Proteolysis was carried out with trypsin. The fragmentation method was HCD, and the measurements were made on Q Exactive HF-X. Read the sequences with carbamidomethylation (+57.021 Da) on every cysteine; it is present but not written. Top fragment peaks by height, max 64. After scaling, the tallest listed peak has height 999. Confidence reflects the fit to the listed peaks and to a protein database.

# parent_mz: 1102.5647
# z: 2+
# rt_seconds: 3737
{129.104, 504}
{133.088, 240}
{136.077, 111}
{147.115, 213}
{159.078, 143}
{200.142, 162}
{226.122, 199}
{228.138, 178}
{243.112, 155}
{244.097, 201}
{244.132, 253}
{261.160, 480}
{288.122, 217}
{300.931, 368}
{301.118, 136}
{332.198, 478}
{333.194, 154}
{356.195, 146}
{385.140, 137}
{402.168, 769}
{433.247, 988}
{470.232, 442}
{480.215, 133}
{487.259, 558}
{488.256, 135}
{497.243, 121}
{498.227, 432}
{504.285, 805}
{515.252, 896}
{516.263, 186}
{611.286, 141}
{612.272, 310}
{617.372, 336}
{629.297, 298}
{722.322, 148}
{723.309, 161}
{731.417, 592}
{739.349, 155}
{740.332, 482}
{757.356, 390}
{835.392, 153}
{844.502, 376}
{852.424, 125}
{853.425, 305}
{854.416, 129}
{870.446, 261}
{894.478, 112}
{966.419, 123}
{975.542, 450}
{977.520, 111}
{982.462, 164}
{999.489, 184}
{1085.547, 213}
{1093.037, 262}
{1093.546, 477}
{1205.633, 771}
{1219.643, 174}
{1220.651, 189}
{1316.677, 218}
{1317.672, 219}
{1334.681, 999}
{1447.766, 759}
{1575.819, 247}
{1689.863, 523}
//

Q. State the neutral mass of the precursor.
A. (m/z − 1.00728) × 2 = 2203.115 Da.

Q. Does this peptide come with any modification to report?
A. No, there is none to report.

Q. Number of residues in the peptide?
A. The peptide has 20 residues.

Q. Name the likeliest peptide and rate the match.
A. TGENINQLETEMLNLATANK
How sure: 99%

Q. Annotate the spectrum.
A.
y12	1334.68
y4	433.25
b5	515.25
y5	504.29
y11	1205.63
b4	402.17
y13	1447.77
y7	731.42
y5-NH3	487.26
y15	1689.86
y1-H2O	129.10
b7-NH3	740.33
y2	261.16
y3	332.20
y9	975.54
b5-NH3	498.23
b7	757.36
y8	844.50
y6	617.37
b6-NH3	612.27
b8-NH3	853.43
b6	629.30
b8	870.45
y2-NH3	244.13
y14	1575.82
y12-H2O isotope	1317.67
y12-H2O	1316.68
b3	288.12
y1	147.12
internal EN	244.10
b9	999.49
internal NI	228.14
b9-NH3	982.46
internal NI-CO	200.14
internal NQ	243.11
b7-H2O	739.35
b2	159.08
b6-H2O	611.29
b4-NH3	385.14
internal GEN	301.12
b5-H2O	497.24

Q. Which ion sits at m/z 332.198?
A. The peak at m/z 332.198 is y3: the last 3 residues (ANK), charge 1+.

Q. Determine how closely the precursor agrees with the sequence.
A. +16.2 ppm, based on a calculated m/z of 1102.5468.